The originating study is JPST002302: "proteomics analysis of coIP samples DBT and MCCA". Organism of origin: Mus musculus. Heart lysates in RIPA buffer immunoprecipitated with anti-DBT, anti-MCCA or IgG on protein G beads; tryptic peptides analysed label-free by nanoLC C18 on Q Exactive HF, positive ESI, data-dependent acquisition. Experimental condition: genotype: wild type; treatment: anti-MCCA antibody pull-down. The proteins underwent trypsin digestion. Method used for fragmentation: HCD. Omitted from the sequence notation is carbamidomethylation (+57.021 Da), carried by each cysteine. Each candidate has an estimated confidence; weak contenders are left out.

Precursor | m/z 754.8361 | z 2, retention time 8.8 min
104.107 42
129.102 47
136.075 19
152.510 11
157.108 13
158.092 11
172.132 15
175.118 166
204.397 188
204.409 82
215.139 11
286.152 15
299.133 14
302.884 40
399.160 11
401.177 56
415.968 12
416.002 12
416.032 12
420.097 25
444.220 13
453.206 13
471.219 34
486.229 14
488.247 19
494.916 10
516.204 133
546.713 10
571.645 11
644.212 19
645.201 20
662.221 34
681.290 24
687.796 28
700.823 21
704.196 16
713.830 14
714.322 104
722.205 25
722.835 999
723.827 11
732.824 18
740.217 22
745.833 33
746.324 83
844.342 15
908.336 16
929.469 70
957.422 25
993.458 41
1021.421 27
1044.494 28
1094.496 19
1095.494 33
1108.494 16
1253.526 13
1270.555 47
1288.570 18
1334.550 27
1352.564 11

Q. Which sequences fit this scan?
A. {"REDDTSGM[Oxidation]LPTDR": "99%"}

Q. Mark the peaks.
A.
y1: 175.118
y4: 488.247
y9: 993.458
y10: 1108.494
y12: 1352.564
b2: 286.152
b3: 401.177
b4: 516.204
b8: 908.336
b9: 1021.421
b12: 1334.550
y1-H2O: 157.108
y1-NH3: 158.092
y4-NH3: 471.219
y9-CH4SO: 929.469
y10-CH4SO: 1044.494
y12-CH4SO: 1288.570
b8-CH4SO: 844.342
b9-CH4SO: 957.422
b12-CH4SO: 1270.555
precursor-CH4SO 2+: 722.835
precursor-H2O 2+: 745.833
precursor-NH3 2+: 746.324

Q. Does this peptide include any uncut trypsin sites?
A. It contains 1, located after R1.

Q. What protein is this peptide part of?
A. LIM domain only 7 (Lmo7, A0AAQ4VMW3), residues 1443 to 1455.